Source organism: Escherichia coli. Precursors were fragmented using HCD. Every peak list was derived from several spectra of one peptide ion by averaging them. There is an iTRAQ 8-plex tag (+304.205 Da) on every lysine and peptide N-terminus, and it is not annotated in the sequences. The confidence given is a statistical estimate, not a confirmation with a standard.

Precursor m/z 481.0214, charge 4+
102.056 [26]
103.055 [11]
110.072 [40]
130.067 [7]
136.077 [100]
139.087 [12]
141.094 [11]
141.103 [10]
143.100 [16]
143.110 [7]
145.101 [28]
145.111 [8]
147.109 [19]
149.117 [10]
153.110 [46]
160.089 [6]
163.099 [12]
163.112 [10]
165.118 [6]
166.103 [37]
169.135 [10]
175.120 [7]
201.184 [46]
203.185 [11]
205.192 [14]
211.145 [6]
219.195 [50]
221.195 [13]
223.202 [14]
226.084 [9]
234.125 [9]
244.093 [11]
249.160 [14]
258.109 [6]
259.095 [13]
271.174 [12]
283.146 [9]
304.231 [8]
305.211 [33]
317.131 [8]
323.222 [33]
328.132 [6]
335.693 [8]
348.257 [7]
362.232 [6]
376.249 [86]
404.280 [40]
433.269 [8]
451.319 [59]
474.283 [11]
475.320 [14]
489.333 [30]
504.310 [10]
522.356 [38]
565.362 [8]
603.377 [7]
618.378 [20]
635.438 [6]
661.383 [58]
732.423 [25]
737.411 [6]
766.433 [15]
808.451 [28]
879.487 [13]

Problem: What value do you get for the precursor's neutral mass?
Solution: 1920.056 Da, found by subtracting 1.00728 from the m/z and multiplying the difference by 4.

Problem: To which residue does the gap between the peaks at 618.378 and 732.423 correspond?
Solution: Between the peaks lies a gap of 114.045, matching asparagine (N), for which the residue mass is 114.043.

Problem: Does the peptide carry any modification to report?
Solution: No.

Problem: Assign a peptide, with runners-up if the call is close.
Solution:
* AIENFYISNNK, probability 99%

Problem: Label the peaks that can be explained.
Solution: 451.319 (y1), 565.362 (y2), 766.433 (y4), 376.249 (b1), 489.333 (b2), 618.378 (b3), 732.423 (b4), 879.487 (b5), 348.257 (a1), 102.056 (imm E), 136.077 (imm Y), 305.211 (intact tag)

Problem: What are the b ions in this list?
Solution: b1, b2, b3, b4 and b5.

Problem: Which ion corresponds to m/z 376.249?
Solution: m/z 376.249: b1, the first residue (A), charge 1+.

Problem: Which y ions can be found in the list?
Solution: y1, y2 and y4.